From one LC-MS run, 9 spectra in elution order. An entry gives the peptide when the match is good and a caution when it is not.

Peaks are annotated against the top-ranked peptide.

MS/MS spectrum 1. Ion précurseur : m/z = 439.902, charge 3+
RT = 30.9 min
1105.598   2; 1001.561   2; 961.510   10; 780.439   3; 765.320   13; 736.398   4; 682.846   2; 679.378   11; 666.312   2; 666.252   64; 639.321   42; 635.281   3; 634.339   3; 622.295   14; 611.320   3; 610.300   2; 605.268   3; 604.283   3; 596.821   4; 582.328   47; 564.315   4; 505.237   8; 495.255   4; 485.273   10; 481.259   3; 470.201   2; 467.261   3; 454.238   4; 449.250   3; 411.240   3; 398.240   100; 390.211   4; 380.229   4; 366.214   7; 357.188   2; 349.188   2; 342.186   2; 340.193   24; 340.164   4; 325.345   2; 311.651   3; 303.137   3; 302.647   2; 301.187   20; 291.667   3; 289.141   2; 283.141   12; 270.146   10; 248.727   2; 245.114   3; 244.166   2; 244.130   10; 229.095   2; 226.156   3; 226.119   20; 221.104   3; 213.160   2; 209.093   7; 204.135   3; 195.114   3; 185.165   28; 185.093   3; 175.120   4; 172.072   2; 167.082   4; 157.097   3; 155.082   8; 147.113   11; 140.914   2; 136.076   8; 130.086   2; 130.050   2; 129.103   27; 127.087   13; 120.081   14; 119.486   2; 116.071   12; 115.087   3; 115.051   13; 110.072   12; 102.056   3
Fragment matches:
y4: 398.240
y6: 582.328
b7: 639.321
y1-18: 129.103
y7^2: 340.193
int(PQ): 226.119
y3: 301.187
b7-17: 622.295
int(GP-28): 127.087
b2: 115.051
b6-17^2: 283.141
y1: 147.113
y7: 679.378
y10: 961.510
y5: 485.273
int(GP): 155.082
y4-18: 380.229
y8: 736.398
int(PS-18): 167.082
b4-17: 340.164
b5: 454.238
y6-18: 564.315
int(PP): 195.114
y10^2: 481.259
int(PS): 185.093
b7-17^2: 311.651
y5-18: 467.261
y6^2: 291.667
int(KP): 226.156
y2: 204.135
int(PS-28): 157.097
b3: 229.095
int(GN): 172.072
b4: 357.188
y1-17: 130.086
Leading candidate: GGNKPQGPPSPPGK (confidence 0.99)
Monoisotopic mass: 1316.6837 Da; Order not fixed by the main ion series: none

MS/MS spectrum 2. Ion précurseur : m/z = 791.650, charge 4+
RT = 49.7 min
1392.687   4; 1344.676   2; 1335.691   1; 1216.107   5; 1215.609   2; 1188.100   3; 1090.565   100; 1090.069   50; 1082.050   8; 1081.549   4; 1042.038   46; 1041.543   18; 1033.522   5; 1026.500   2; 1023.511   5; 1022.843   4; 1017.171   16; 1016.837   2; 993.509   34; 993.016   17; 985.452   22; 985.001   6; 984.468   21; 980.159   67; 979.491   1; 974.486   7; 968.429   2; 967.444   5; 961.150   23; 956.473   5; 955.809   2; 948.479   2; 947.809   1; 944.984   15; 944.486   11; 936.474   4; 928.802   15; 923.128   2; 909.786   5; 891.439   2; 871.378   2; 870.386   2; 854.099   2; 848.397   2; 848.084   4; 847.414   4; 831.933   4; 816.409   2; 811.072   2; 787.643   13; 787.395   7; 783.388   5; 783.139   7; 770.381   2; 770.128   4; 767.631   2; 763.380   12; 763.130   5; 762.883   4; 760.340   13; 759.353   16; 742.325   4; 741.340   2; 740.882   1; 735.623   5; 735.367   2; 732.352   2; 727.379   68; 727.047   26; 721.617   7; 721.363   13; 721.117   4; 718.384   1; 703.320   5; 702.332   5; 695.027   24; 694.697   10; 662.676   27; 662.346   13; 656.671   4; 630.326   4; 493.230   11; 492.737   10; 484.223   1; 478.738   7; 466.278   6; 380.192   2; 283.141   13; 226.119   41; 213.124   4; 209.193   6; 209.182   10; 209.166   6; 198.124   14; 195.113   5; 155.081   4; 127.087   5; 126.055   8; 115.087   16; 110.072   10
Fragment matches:
y21^2: 1090.565
y21^3: 727.379
y29^3: 980.159
y20^2: 1042.038
b2: 226.119
y19^2: 993.509
y19^3: 662.676
y20^3: 695.027
y28^3: 961.150
b10: 984.468
y27^3: 928.802
y18^2: 944.984
a2: 198.124
precursor-17^4 M+1: 787.643
y28^4 M+1: 721.363
b3: 283.141
b10^2: 492.737
imm(H): 110.072
y21-17^2: 1082.050
precursor-17^4: 787.395
y28^4 M+2: 721.617
y9-17^2: 478.738
y4: 466.278
y19-17^2: 985.001
y9-17: 956.473
int(GP-28): 127.087
y20-17^2: 1033.522
b10-17: 967.444
y29^4 M+1: 735.623
y2-18: 195.113
y24^2: 1216.107
y16^2: 831.933
y27^2: 1392.687
y2: 213.124
int(GP): 155.081
y30^3: 1022.843
b9: 847.414
y18-17^2: 936.474
y18^3: 630.326
y28^4: 721.117
y29^4: 735.367
b24-17^2: 1215.609
y24^3: 811.072
b30^3: 1016.837
b4: 380.192
b24^3: 816.409
b10-17^2: 484.223
Leading candidate: PQGPPQQGGHPPPPQ[+0.9840]GRPQGPPQQGGHPRPP (confidence 0.50) or PQGPPQQGGHPPPPQGRPQGPPQ[+0.9840]QGGHPRPP (confidence 0.15) or PQGPPQQGGHPPPPQGRPQGPPQQ[+0.9840]GGHPRPP (confidence 0.10) or PQGPPQQ[+0.9840]GGHPPPPQGRPQGPPQQGGHPRPP (confidence 0.10) or something else (confidence 0.15)
Same sequence; the site is what is uncertain.

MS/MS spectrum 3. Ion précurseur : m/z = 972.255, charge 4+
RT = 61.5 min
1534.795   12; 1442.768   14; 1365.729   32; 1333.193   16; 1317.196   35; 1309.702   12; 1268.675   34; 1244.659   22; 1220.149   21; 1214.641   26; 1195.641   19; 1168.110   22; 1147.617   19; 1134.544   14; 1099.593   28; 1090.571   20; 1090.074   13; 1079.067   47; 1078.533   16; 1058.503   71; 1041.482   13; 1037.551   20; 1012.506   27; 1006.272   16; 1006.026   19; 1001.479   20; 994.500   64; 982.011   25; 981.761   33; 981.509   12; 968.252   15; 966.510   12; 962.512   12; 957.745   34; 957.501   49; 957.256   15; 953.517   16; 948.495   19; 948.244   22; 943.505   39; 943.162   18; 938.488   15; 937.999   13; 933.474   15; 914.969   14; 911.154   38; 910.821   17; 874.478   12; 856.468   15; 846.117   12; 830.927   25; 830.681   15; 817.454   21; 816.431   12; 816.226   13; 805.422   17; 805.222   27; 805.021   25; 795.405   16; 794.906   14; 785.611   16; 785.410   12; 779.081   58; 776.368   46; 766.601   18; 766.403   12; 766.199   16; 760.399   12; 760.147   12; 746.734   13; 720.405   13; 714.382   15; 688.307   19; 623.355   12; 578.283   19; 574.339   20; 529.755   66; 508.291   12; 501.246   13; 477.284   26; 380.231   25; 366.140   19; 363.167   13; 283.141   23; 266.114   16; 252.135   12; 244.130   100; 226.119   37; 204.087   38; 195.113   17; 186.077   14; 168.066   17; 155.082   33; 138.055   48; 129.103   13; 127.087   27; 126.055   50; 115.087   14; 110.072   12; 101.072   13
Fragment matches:
y2-18: 244.130
y22-18^2: 1079.067
b2: 226.119
y27-18^2: 1317.196
y26-18^2: 1268.675
b3: 283.141
y25-18^2: 1220.149
b21^2: 1006.026
b25^2: 1195.641
b3-17: 266.114
b10: 953.517
y8: 795.405
y19^2: 938.488
b20-17^2: 933.474
y1-18: 129.103
imm(Q): 101.072
b4-17: 363.167
Leading candidate: PQGPPPPPGKPQGPPPQGGNKPQGPPPPGKPQGPPPQGDK (confidence 0.60) or something else (confidence 0.40)

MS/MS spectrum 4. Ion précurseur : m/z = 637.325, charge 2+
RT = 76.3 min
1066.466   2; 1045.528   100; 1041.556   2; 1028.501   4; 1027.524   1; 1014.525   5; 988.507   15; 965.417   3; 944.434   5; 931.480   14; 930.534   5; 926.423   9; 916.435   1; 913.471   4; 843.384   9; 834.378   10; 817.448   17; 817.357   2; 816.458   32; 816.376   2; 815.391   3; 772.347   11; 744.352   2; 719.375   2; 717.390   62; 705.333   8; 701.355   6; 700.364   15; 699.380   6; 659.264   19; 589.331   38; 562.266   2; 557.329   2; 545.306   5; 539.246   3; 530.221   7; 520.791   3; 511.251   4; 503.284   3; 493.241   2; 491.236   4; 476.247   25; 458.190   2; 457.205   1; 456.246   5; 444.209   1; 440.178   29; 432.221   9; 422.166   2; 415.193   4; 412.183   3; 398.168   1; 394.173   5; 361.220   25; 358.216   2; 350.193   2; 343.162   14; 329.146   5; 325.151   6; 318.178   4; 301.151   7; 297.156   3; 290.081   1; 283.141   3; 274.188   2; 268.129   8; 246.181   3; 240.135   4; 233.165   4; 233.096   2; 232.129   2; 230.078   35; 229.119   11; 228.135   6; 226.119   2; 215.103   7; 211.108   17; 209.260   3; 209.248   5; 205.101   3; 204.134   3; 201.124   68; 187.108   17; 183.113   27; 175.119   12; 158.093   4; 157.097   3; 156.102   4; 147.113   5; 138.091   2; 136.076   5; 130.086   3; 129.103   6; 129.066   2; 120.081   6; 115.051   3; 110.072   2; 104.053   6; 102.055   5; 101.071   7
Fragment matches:
y10: 1045.528
a2: 201.124
y6: 717.390
y5: 589.331
int(GGD): 230.078
y7: 816.458
b5-18: 440.178
y4: 476.247
y3: 361.220
b2-18: 211.108
int(SV): 187.108
y6-17: 700.364
y9: 988.507
y8: 931.480
b4: 343.162
y1: 175.119
b2: 229.119
b3-18: 268.129
int(DV): 215.103
imm(Q): 101.071
y6-18: 699.380
b4-18: 325.151
int(VG-28): 129.103
int(VQ): 228.135
int(VGGD): 329.146
a1: 102.055
int(DVQL): 456.246
y1-17: 158.093
y10-17: 1028.501
y8-18: 913.471
b6-18: 539.246
int(VG): 157.097
int(GG): 115.051
y2: 274.188
b5: 458.190
y6-18^2: 350.193
y10-18: 1027.524
int(QLDS): 444.209
Leading candidate: EVGGDVQLDSVR (confidence 0.99)
Monoisotopic mass: 1272.6310 Da; Order not fixed by the main ion series: E1-V2
Probably co-isolated: EREDEIATMEC[+57.0215]INNGK [z=3] - y1 147.113, y2 204.134, y3 318.178, b3 415.193, y4 432.221, b4 530.221, y5 545.306, b5 659.264, y6 705.333, b6 772.347, y7 834.378, b7 843.384, b8 944.434, y8 965.417, y9 1066.466

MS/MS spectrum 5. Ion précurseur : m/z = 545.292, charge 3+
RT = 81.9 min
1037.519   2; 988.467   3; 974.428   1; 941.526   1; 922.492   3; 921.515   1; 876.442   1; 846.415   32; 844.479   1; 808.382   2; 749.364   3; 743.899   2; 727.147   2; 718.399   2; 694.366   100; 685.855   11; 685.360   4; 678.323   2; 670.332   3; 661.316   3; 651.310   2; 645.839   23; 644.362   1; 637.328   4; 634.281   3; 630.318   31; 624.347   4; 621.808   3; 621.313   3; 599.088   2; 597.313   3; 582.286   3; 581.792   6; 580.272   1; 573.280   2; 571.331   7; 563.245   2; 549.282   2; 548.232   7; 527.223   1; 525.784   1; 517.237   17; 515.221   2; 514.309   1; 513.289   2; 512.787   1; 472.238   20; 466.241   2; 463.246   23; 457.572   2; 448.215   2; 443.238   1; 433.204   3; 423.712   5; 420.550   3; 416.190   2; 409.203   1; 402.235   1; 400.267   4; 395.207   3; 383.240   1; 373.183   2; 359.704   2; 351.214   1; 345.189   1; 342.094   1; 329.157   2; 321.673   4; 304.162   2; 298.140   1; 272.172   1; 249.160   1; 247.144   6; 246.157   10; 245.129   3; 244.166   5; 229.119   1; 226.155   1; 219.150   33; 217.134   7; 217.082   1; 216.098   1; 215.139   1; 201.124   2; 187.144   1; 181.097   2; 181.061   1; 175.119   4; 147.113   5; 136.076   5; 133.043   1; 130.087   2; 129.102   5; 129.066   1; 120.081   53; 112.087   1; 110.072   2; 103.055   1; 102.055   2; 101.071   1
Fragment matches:
y12^2: 694.366
imm(F): 120.081
a2: 219.150
y12^3: 463.246
y11^2: 645.839
y12-17^2: 685.855
y5: 571.331
b2: 247.144
y1-18: 129.102
y1: 147.113
y12-18^2: 685.360
y3: 400.267
y11-17^2: 637.328
y10^2: 597.313
int(PPRDGF): 670.332
y8: 922.492
y9: 1037.519
int(PPRD): 466.241
y1-17: 130.087
y13^2: 743.899
y6^2: 359.704
y6: 718.399
int(RDG): 329.157
int(PRDGF): 573.280
y4: 514.309
y3-17: 383.240
int(PPR): 351.214
imm(R-17): 112.087
Leading candidate: FVPPRDGFFGNPRK (confidence 0.98)
Monoisotopic mass: 1632.8525 Da; Order not fixed by the main ion series: G7-F8, P12-R13

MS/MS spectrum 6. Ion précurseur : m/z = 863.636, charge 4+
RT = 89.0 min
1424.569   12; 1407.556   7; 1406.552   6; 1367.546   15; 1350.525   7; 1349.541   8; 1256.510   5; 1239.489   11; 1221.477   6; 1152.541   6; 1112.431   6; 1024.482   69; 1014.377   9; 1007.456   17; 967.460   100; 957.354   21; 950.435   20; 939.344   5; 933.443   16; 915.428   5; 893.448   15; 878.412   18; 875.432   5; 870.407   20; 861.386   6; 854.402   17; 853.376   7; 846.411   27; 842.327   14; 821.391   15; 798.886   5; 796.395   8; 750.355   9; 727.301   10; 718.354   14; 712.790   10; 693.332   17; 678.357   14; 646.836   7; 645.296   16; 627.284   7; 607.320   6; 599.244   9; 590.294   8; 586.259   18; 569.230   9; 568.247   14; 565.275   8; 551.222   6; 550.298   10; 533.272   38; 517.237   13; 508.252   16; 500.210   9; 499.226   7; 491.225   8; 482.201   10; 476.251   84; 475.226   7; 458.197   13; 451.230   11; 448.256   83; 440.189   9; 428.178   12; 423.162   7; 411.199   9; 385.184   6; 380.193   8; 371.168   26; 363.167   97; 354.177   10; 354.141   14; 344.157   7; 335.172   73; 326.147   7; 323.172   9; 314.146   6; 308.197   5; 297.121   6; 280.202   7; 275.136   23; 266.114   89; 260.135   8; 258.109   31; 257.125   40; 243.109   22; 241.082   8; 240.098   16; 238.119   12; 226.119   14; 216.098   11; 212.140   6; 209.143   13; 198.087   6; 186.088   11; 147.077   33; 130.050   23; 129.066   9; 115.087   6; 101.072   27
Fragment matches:
y9: 967.460
b4: 363.167
b3: 266.114
b5: 476.251
a5: 448.256
a4: 335.172
y10: 1024.482
y2-18: 257.125
b6: 533.272
y1: 147.077
y2-17: 258.109
b9: 846.411
imm(Q): 101.072
int(GGQQ): 371.168
y2: 275.136
y1-17: 130.050
int(NQ): 243.109
y8: 870.407
y9-17: 950.435
y10-17: 1007.456
b10: 933.443
y6: 645.296
int(PQQGP): 508.252
b8: 718.354
int(QP): 226.119
y5: 517.237
a3: 238.119
int(PSAGD): 428.178
int(PPQQ): 451.230
int(GQ): 186.088
int(QS): 216.098
int(PQQ): 354.177
int(PPLGGQ): 550.298
y1-18: 129.066
int(GPQQ): 411.199
int(PPQ): 323.172
y5-17: 500.210
int(QGPP): 380.193
int(PPQQGG): 565.275
b7: 590.294
y8-17: 853.376
int(QQS-18): 326.147
int(QQS): 344.157
int(QS-18): 198.087
y11: 1152.541
y3-18: 385.184
int(GQQ): 314.146
b10-18: 915.428
int(PPL): 308.197
Leading candidate: [-17.0265]-QGPPLGGQQSQPSAGDGNQDDGPQQGPPQQGGQQQ (confidence 0.90)
Monoisotopic mass: 3450.5057 Da; Order not fixed by the main ion series: Q1-P3, Q11-Q24, P28-Q29, G31-Q33

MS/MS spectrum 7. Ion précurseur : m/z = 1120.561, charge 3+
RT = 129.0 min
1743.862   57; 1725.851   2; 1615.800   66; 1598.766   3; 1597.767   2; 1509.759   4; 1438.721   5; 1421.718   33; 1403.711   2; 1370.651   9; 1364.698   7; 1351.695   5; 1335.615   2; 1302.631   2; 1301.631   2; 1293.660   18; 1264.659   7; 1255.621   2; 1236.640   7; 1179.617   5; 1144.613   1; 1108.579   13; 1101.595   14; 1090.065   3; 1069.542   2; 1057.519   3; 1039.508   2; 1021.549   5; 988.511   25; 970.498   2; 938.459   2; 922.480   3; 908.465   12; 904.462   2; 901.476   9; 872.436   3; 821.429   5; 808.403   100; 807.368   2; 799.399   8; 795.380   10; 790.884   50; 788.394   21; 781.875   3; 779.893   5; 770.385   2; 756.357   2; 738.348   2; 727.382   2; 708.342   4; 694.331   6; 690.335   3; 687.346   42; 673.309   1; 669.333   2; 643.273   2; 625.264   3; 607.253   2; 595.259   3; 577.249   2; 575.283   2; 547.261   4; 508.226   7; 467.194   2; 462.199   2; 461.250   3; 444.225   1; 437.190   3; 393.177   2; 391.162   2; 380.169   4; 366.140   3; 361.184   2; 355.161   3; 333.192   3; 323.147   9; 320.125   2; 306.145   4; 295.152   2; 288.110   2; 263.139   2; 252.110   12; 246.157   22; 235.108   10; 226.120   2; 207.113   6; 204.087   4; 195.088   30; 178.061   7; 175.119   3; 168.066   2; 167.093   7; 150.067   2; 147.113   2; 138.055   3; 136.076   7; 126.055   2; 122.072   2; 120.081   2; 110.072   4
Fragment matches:
y15: 1743.862
y5: 687.346
y8: 988.511
y6: 788.394
y9: 1101.595
y7: 901.476
imm(Y): 136.076
y10: 1264.659
y12: 1438.721
y11: 1351.695
int(YAA): 306.145
y13: 1509.759
int(PEQ): 355.161
y15^2: 872.436
y2: 333.192
b7: 690.335
y3: 461.250
b15-18: 1598.766
y5-18: 669.333
y1: 147.113
int(YAAS): 393.177
y6-18: 770.385
y15-18: 1725.851
y8-18: 970.498
y3-17: 444.225
Leading candidate: TGVETTTPSK[+43.0058]QSNNKYAASSYLSLTPEQWK (confidence 0.45) or TGVETTTPSKQSNNK[+43.0058]YAASSYLSLTPEQWK (confidence 0.20) or [+43.0058]-TGVETTTPSKQSNNKYAASSYLSLTPEQWK (confidence 0.20)
Same sequence; the site is what is uncertain.

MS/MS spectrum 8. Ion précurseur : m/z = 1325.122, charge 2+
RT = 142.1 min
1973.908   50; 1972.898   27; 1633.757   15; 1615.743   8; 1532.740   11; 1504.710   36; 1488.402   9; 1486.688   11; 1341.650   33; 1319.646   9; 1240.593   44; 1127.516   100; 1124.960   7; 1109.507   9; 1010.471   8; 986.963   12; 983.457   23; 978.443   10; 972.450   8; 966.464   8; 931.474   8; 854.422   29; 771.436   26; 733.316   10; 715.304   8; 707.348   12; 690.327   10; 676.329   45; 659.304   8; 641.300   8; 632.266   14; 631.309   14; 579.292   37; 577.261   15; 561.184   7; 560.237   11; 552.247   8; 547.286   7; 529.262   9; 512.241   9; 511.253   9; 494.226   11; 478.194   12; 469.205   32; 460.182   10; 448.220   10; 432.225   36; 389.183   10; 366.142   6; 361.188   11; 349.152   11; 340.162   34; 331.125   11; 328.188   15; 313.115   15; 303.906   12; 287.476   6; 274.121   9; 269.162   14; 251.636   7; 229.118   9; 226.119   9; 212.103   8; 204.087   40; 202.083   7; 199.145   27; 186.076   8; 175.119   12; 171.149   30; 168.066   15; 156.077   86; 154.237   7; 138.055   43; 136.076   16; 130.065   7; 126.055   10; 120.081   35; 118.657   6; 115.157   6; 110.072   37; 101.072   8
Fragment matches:
y9: 1127.516
y1: 156.077
y16 M+1: 1973.908
b6: 676.329
y10: 1240.593
imm(H): 110.072
y4: 579.292
y3: 432.225
y12: 1504.710
imm(F): 120.081
int(PNQ): 340.162
y11: 1341.650
int(PNQE): 469.205
a2: 171.149
y6: 854.422
b2: 199.145
y16: 1972.898
y7: 983.457
imm(Y): 136.076
b3: 328.188
y13: 1633.757
int(ESN-18): 313.115
int(PNQEY): 632.266
y2: 269.162
int(ESNF): 478.194
y5: 707.348
y16^2: 986.963
y12-18: 1486.688
int(ESN): 331.125
int(SNF): 349.152
y16-17^2: 978.443
y5-17: 690.327
int(PNQEYT): 733.316
y9-18: 1109.507
int(VE): 229.118
b5-18: 511.253
b5-17: 512.241
b5: 529.262
b6-17: 659.304
y13-18: 1615.743
int(PN): 212.103
imm(Q): 101.072
int(EFQF): 552.247
int(SN): 202.083
Leading candidate: VVESNFPNQEYTLGSEFQFYLH isolated at M+1 (confidence 0.90)
Monoisotopic mass: 2647.2231 Da; Order not fixed by the main ion series: S4-N5, P7-Q9, G14-S15

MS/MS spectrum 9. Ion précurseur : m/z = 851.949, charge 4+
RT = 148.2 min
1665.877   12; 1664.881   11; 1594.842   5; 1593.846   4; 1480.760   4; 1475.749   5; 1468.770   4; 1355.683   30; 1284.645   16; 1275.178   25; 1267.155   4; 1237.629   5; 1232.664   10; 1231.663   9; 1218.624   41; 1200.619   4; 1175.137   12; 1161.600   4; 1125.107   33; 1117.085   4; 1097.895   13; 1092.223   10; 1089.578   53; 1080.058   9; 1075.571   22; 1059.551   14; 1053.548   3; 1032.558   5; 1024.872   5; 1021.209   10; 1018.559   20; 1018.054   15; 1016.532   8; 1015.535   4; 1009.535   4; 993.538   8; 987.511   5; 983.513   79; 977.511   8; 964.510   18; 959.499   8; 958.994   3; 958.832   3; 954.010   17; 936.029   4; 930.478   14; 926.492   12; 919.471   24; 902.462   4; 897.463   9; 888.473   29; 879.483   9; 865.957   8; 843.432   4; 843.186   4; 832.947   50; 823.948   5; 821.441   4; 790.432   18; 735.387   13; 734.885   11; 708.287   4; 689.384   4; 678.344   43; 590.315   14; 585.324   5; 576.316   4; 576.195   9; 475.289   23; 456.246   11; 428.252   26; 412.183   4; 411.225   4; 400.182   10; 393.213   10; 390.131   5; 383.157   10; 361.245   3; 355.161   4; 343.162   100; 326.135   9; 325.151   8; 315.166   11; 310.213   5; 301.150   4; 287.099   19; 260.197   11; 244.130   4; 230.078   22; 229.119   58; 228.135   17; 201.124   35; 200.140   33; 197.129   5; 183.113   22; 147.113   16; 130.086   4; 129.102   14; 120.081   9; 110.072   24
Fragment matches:
b3: 343.162
y27^3: 983.513
b2: 229.119
y10: 1089.578
y15^2: 832.947
y12^2: 678.344
y11: 1218.624
a2: 201.124
y20^2: 1125.107
int(NL-28): 200.140
y12: 1355.683
a4: 428.252
y23^2: 1275.178
imm(H): 110.072
y8: 919.471
y4: 475.289
int(DN): 230.078
y19^2: 1075.571
y18^2 M+1: 1018.559
int(GND): 287.099
y7: 790.432
y26^3: 964.510
y17^2: 954.010
int(NL): 228.135
y1: 147.113
y18^2: 1018.054
y5: 590.315
y1-18: 129.102
y13^2 M+1: 735.387
y15 M+1: 1665.877
y25^3: 926.492
a3: 315.166
b4: 456.246
y15: 1664.881
y13^2: 734.885
y2: 260.197
int(DNLG): 400.182
y28^3: 1021.209
y16^2: 897.463
y22^2: 1231.663
b3-17: 326.135
b18-18^2: 959.499
b19-17^2: 1016.532
b3-18: 325.151
int(PV): 197.129
int(PVL): 310.213
y9: 1032.558
y15-18^2: 823.948
int(DK): 244.130
y1-17: 130.086
y13: 1468.770
int(PVLHE): 576.316
int(SNV): 301.150
y9-17: 1015.535
y6: 689.384
y11-18: 1200.619
y22^3: 821.441
y3: 361.245
Leading candidate: LDNLGNDLSNVVDKLEPVLHEGLETVDNTLK isolated at M+1 (confidence 0.90)
Monoisotopic mass: 3402.7518 Da; Order not fixed by the main ion series: L1-D2, D7-L8, N10-V11, P17-V18

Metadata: The sample was taken from Homo sapiens. Ions fragmented via HCD.